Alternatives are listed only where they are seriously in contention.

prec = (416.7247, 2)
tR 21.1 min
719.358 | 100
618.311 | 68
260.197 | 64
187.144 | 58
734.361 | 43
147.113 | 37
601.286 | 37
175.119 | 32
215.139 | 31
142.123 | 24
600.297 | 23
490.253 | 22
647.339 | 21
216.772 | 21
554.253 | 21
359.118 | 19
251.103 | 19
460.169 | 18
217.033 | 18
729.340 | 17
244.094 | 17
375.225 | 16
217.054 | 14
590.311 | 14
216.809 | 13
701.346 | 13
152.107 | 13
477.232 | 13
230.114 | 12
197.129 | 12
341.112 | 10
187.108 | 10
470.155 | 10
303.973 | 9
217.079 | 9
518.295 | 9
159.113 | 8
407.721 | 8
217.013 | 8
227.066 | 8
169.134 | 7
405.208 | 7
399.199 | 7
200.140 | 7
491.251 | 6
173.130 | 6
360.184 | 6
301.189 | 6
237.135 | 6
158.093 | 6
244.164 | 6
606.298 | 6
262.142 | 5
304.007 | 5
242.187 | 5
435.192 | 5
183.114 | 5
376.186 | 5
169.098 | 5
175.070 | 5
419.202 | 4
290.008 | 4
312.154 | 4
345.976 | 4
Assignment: LTQDDIK (0.99)
Mods: none
Theoretical neutral mass: 831.4338 Da
Precursor mass error: +1.3 ppm
Explained intensity: 54%
Cleavages seen: 6 of 6
Protein: tRNA (adenine(58)-N(1))-methyltransferase non-catalytic subunit TRM6 (TRMT6, Q2T9V5)
Protein positions: 106-112
Neutral mass: 831.435 Da
Residues whose order the peaks leave open: none
Fragment annotation: y1 = 147.11, y2 = 260.20, y3 = 375.23, y4 = 490.25, y5 = 618.31, y6 = 719.36, y6++ = 360.18, b2 = 215.14, y2-H2O = 242.19, y5-H2O = 600.30, y5-NH3 = 601.29, y6-H2O = 701.35, b2-H2O = 197.13, a2 = 187.14, precursor-H2O++ = 407.72, int(TQ) = 230.11, int(QD) = 244.09, int(QDD) = 359.12, int(TQDD) = 460.17

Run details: The sample was obtained from Bos taurus. Recorded for this sample: material: testes parenchyma. Enzyme: trypsin. These are HCD spectra acquired on Q Exactive.